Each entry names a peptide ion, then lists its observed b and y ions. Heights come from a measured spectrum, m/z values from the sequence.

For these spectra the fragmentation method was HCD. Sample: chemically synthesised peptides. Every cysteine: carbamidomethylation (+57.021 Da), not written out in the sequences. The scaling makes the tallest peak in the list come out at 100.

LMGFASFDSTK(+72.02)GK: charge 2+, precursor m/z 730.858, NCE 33
147.1128 | 35 <y1>; 204.1343 | 30 <y2>; 245.1318 | 51 <b2>
302.1533 | 47 <b3>; 404.2504 | 52 <y3>; 505.2980 | 21 <y4>
592.3301 | 49 <y5>; 707.3570 | 36 <y6>; 854.4254 | 38 <y7>
941.4575 | 99 <y8>; 1012.4946 | 100 <y9>; 1159.5630 | 13 <y10>
1216.5845 | 77 <y11>; 1347.6249 | 16 <y12>

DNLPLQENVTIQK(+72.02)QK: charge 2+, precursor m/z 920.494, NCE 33
147.1128 | 12 <y1>; 230.0771 | 100 <b2>; 275.1714 | 8 <y2>
343.1612 | 17 <b3>; 440.2140 | 11 <b4>; 475.2875 | 32 <y3>
553.2980 | 3 <b5>; 603.3461 | 39 <y4>; 681.3566 | 17 <b6>
716.4301 | 20 <y5>; 749.4172 | 32 <y12²⁺>; 805.9592 | 5 <y13²⁺>
810.3992 | 3 <b7>; 817.4778 | 61 <y6>; 916.5462 | 16 <y7>
1030.5891 | 34 <y8>; 1124.5582 | 2 <b10>; 1159.6317 | 49 <y9>
1287.6903 | 29 <y10>; 1400.7744 | 15 <y11>; 1497.8271 | 42 <y12>

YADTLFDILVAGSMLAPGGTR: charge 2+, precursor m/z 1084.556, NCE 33
175.1190 | 18 <y1>; 235.1077 | 12 <b2>; 333.1881 | 2 <y3>
350.1347 | 15 <b3>; 390.2096 | 2 <y4>; 451.1823 | 12 <b4>
487.2623 | 74 <y5>; 558.2994 | 28 <y6>; 564.2664 | 10 <b5>
671.3835 | 13 <y7>; 711.3348 | 3 <b6>; 802.4240 | 9 <y8>
826.3618 | 12 <b7>; 889.4560 | 22 <y9>; 939.4458 | 9 <b8>
946.4775 | 86 <y10>; 1017.5146 | 100 <y11>; 1052.5299 | 4 <b9>
1116.5830 | 80 <y12>; 1151.5983 | 2 <b10>; 1229.6671 | 81 <y13>
1342.7511 | 31 <y14>; 1457.7781 | 34 <y15>; 1604.8464 | 40 <y16>
1717.9305 | 5 <y17>

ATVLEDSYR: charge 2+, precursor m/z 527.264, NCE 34
173.0921 | 18 <b2>; 175.1190 | 25 <y1>; 272.1605 | 7 <b3>
338.1823 | 4 <y2>; 385.2445 | 2 <b4>; 391.6876 | 2 <y6²⁺>
425.2143 | 29 <y3>; 540.2413 | 27 <y4>; 669.2839 | 69 <y5>
782.3679 | 100 <y6>; 881.4363 | 40 <y7>; 982.4840 | 3 <y8>

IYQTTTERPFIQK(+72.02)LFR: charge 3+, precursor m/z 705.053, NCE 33
175.1190 | 38 <y1>; 277.1547 | 23 <b2>; 322.1874 | 9 <y2>
405.2133 | 7 <b3>; 638.8799 | 15 <y9²⁺>; 753.9250 | 25 <y11²⁺>
804.4489 | 49 <y12²⁺>; 854.9727 | 99 <y13²⁺>; 919.0020 | 100 <y14²⁺>
1000.5336 | 65 <y15²⁺>; 1120.6514 | 14 <y8>

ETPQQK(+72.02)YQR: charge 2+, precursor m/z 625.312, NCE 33
175.1190 | 11 <y1>; 231.0975 | 5 <b2>; 303.1775 | 10 <y2>
333.6821 | 1 <y4²⁺>; 397.7114 | 1 <y5²⁺>; 456.2089 | 1 <b4>
461.7407 | 4 <y6²⁺>; 466.2408 | 20 <y3>; 510.2671 | 100 <y7²⁺>
560.7909 | 2 <y8²⁺>; 584.2675 | 1 <b5>; 666.3569 | 24 <y4>
784.3835 | 1 <b6>; 794.4155 | 52 <y5>; 922.4741 | 27 <y6>
1019.5269 | 56 <y7>

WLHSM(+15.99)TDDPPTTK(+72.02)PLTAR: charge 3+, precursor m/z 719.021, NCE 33
175.1190 | 11 <y1>; 246.1561 | 3 <y2>; 279.1739 | 8 <y5²⁺>
347.2037 | 6 <y3>; 379.2320 | 2 <y6²⁺>; 429.7558 | 2 <y7²⁺>
437.2296 | 16 <b3>; 444.1895 | 2 <b7²⁺>; 460.2878 | 5 <y4>
501.7029 | 6 <b8²⁺>; 524.2616 | 4 <b4>; 528.8060 | 8 <y9²⁺>
550.2293 | 2 <b9²⁺>; 557.3406 | 100 <y5>; 577.3324 | 30 <y10²⁺>
598.7557 | 1 <b10²⁺>; 649.2795 | 1 <b11²⁺>; 671.2970 | 4 <b5>
757.4567 | 17 <y6>; 772.3447 | 2 <b6>; 858.5043 | 28 <y7>
887.3716 | 4 <b7>; 959.5520 | 24 <y8>; 1002.3986 | 50 <b8>
1056.6047 | 39 <y9>; 1099.4513 | 4 <b9>; 1153.6576 | 4 <y10>
1297.5518 | 1 <b11>; 1398.5995 | 2 <b12>

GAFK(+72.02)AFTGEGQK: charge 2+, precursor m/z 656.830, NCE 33
129.0659 | 4 <b2>; 147.1128 | 12 <y1>; 275.1714 | 4 <y2>
276.1343 | 10 <b3>; 332.1928 | 23 <y3>; 461.2354 | 4 <y4>
476.2504 | 5 <b4>; 518.2569 | 27 <y5>; 519.2667 | 9 <y9²⁺>
547.2875 | 4 <b5>; 619.3046 | 30 <y6>; 694.3559 | 2 <b6>
766.3730 | 57 <y7>; 837.4101 | 100 <y8>; 1037.5262 | 29 <y9>
1184.5946 | 5 <y10>

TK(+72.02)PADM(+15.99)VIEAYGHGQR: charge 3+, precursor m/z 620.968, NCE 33
175.1190 | 43 <y1>; 200.1155 | 2 <b3²⁺>; 249.1326 | 3 <y4²⁺>
277.6433 | 3 <y5²⁺>; 302.1711 | 55 <b2>; 303.1775 | 10 <y2>
359.1750 | 3 <y6²⁺>; 360.1990 | 22 <y3>; 366.6653 | 7 <b6²⁺>
394.6935 | 4 <y7²⁺>; 472.7415 | 2 <b8²⁺>; 497.2579 | 15 <y4>
515.7569 | 9 <y9²⁺>; 537.2628 | 3 <b9²⁺>; 554.2794 | 48 <y5>
585.2878 | 6 <b5>; 638.8088 | 5 <y11²⁺>; 696.3223 | 10 <y12²⁺>
717.3427 | 38 <y6>; 731.8408 | 8 <y13²⁺>; 732.3232 | 15 <b6>
780.3672 | 76 <y14²⁺>; 788.3798 | 50 <y7>; 831.3917 | 11 <b7>
917.4224 | 100 <y8>; 1030.5065 | 92 <y9>; 1129.5748 | 26 <y10>
1276.6102 | 5 <y11>; 1391.6372 | 4 <y12>

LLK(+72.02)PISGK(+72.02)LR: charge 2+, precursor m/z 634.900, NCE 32
175.1190 | 46 <y1>; 227.1754 | 11 <b2>; 288.2030 | 24 <y2>
319.2178 | 1 <b5²⁺>; 421.7584 | 1 <y7²⁺>; 427.2915 | 25 <b3>
521.8164 | 16 <y8²⁺>; 545.3406 | 6 <y4>; 632.3726 | 13 <y5>
745.4567 | 3 <y6>; 842.5094 | 100 <y7>; 1042.6255 | 8 <y8>

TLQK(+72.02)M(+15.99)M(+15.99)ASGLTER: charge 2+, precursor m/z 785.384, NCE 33
175.1190 | 73 <y1>; 215.1390 | 43 <b2>; 304.1616 | 17 <y2>
343.1976 | 24 <b3>; 405.2092 | 51 <y3>; 518.2933 | 12 <y4>
543.3137 | 20 <b4>; 575.3148 | 55 <y5>; 614.2890 | 14 <y10²⁺>
662.3468 | 100 <y6>; 678.3183 | 22 <y11²⁺>; 733.3839 | 67 <y7>
880.4193 | 72 <y8>; 1027.4547 | 73 <y9>; 1227.5708 | 36 <y10>
1355.6294 | 14 <y11>

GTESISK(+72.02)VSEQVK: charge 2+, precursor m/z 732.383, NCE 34
147.1128 | 13 <y1>; 159.0764 | 17 <b2>; 246.1812 | 9 <y2>
288.1190 | 6 <b3>; 374.2398 | 12 <y3>; 375.1510 | 12 <b4>
445.2531 | 1 <y7²⁺>; 488.2351 | 2 <b5>; 488.7691 | 1 <y8²⁺>
503.2824 | 11 <y4>; 545.3112 | 1 <y9²⁺>; 575.2672 | 1 <b6>
590.3144 | 48 <y5>; 689.3828 | 45 <y6>; 775.3832 | 1 <b7>
889.4989 | 25 <y7>; 976.5309 | 100 <y8>; 1089.6150 | 19 <y9>
1176.6471 | 24 <y10>; 1305.6897 | 4 <y11>

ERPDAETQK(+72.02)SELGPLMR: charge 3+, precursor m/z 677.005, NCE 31
175.1190 | 46 <y1>; 258.6518 | 3 <y4²⁺>; 286.1510 | 7 <b2>
287.1625 | 2 <y5²⁺>; 306.1594 | 7 <y2>; 343.7045 | 1 <y6²⁺>
383.2037 | 5 <b3>; 400.1827 | 13 <b7²⁺>; 419.2435 | 3 <y3>
498.2307 | 7 <b4>; 516.2963 | 34 <y4>; 551.7999 | 1 <y9²⁺>
564.2700 | 28 <b9²⁺>; 569.2678 | 19 <b5>; 573.3177 | 100 <y5>
607.7860 | 1 <b10²⁺>; 672.3073 | 21 <b11²⁺>; 686.4018 | 48 <y6>
698.3104 | 23 <b6>; 728.8494 | 2 <b12²⁺>; 799.3581 | 18 <b7>
815.4444 | 44 <y7>; 862.4285 | 1 <b15²⁺>; 902.4764 | 61 <y8>
927.4166 | 36 <b8>; 950.4833 | 1 <y16²⁺>; 1102.5925 | 21 <y9>
1127.5327 | 5 <b9>; 1214.5648 | 2 <b10>; 1230.6511 | 5 <y10>
1343.6074 | 4 <b11>

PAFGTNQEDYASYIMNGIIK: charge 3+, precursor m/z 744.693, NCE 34
147.1128 | 38 <y1>; 169.0972 | 19 <b2>; 260.1969 | 23 <y2>
316.1656 | 7 <b3>; 373.1870 | 15 <b4>; 430.3024 | 25 <y4>
474.2347 | 16 <b5>; 544.3453 | 32 <y5>; 588.2776 | 16 <b6>
675.3858 | 90 <y6>; 716.3362 | 22 <b7>; 788.4698 | 67 <y7>
845.3788 | 14 <b8>; 951.5332 | 31 <y8>; 960.4058 | 100 <b9>
1038.5652 | 50 <y9>; 1109.6023 | 18 <y10>; 1123.4691 | 18 <b10>